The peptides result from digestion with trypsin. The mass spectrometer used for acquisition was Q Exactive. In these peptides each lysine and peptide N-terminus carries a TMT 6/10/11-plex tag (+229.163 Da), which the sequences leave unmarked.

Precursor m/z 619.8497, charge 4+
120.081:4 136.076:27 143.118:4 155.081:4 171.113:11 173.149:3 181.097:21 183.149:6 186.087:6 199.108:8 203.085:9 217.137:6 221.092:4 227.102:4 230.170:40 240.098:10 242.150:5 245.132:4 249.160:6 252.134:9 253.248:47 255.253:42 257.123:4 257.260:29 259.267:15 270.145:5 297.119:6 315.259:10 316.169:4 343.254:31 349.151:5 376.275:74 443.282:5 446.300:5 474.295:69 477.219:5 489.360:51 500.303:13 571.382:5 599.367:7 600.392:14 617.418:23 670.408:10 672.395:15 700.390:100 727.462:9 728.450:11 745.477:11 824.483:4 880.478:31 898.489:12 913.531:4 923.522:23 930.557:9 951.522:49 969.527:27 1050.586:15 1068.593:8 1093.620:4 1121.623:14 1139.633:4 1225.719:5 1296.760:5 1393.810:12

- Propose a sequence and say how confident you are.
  {"LMPEPTAVAMLYGQQQLK": "secure, 99%"}

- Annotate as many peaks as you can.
  136.08 imm(Y); 143.12 int(AV-28); 171.11 int(AV); 181.10 int(PT-18); 186.09 int(GQ); 199.11 int(PT); 203.09 int(AM); 217.14 int(ML-28); 221.09 int(YG); 227.10 int(PE); 230.17 whole tag; 242.15 int(QL); 245.13 int(ML); 252.13 int(PTA-18); 257.12 int(QQ); 270.15 int(PTA); 315.26 a1; 316.17 int(AML); 343.25 b1; 349.15 int(YGQ); 376.28 y1; 446.30 a2; 474.30 b2; 489.36 y2; 600.39 y3-17; 617.42 y3; 672.40 a4; 700.39 b4; 727.46 y4-18; 728.45 y4-17; 745.48 y4; 880.48 b6-18; 898.49 b6; 913.53 y6-17; 930.56 y6; 951.52 b7-18; 969.53 b7; 1050.59 b8-18; 1068.59 b8; 1093.62 y7; 1121.62 b9-18; 1139.63 b9